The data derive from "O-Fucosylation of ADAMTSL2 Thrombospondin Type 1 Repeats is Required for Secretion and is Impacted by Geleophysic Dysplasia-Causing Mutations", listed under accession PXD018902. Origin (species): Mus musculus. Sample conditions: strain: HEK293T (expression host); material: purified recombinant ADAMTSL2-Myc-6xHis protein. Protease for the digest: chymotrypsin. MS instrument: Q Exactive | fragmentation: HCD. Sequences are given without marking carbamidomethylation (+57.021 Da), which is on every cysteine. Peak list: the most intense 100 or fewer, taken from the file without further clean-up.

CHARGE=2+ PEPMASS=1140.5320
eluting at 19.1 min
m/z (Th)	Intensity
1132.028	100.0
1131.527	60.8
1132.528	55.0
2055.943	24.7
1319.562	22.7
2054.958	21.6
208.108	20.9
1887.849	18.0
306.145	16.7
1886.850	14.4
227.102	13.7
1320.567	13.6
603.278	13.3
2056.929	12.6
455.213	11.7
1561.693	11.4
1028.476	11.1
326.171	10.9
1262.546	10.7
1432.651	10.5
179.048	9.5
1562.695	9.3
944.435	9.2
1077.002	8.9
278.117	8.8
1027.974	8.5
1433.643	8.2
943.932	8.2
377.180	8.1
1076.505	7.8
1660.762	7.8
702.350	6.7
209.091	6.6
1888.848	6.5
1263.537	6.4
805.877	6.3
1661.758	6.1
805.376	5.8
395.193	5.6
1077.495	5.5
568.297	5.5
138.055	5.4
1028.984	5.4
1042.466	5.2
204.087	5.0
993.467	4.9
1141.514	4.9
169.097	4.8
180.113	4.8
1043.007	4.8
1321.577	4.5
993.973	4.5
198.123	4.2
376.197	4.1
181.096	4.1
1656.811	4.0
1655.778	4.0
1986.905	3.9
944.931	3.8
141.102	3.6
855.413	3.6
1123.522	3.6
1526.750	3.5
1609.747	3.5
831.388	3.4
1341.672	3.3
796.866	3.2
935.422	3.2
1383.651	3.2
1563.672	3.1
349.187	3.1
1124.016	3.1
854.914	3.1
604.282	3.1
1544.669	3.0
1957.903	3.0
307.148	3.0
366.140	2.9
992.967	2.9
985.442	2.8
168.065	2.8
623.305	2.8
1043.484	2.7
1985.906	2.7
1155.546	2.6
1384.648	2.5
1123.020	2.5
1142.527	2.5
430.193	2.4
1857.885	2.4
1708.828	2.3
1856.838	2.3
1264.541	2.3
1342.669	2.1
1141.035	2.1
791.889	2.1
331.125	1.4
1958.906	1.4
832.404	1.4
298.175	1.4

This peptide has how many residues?
Number of residues: 21.

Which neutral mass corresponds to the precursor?
The calculation (m/z − 1.00728) × 2 returns 2279.049 Da.

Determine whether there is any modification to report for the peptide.
Negative.

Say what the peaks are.
141.102 int. PA-28; 169.097 int. PA; 179.048 y1; 198.123 a2; 208.108 b2-18; 209.091 b2-17; 227.102 int. PE; 278.117 y2; 306.145 b3-17; 307.148 b3-17 isotope; 326.171 int. PEV; 331.125 int. ESN; 376.197 b4-18; 377.180 b4-17; 395.193 int. PAPE; 430.193 int. SNEV; 455.213 int. PEVE; 568.297 int. PEVEL; 603.278 b6-17; 604.282 b6-17 isotope; 623.305 int. PAPEVE; 702.350 b7-17; 831.388 b8-17; 935.422 y17-17^2; 943.932 y17^2; 944.435 y17^2 isotope; 944.931 y17^2 2nd isotope; 992.967 b19-18^2; 993.467 b19-17^2; 993.973 b19-17^2 isotope; 1027.974 y19^2; 1028.476 y19^2 isotope; 1028.984 y19^2 2nd isotope; 1043.007 b20-17^2; 1076.505 y20^2; 1077.002 y20^2 isotope; 1077.495 y20^2 2nd isotope; 1131.527 precursor-18^2; 1132.028 precursor-17^2; 1132.528 precursor-17^2 isotope; 1262.546 y11; 1319.562 y12; 1320.567 y12 isotope; 1321.577 y12 2nd isotope; 1341.672 b13-17; 1342.669 b13-17 isotope; 1432.651 y13; 1433.643 y13 isotope; 1526.750 b15-17; 1544.669 y14-17; 1561.693 y14; 1562.695 y14 isotope; 1660.762 y15; 1661.758 y15 isotope; 1886.850 y17; 1887.849 y17 isotope; 1888.848 y17 2nd isotope; 1957.903 y18; 1958.906 y18 isotope; 1985.906 b19-17; 1986.905 b19-17 isotope; 2054.958 y19

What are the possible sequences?
QPPAPEVELGPSRGQESNEVC
Estimated confidence: firm, 99%

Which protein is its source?
ADAMTS-like protein 2 (Adamtsl2, Q7TSK7), residues 394 to 414.

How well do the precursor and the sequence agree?
m/z (calc) = 1140.5317; error = +0.3 ppm.

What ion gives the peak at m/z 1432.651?
Ion: y13. m/z: 1432.651. Corresponds to the last 13 residues (LGPSRGQESNEVC), charge 1+.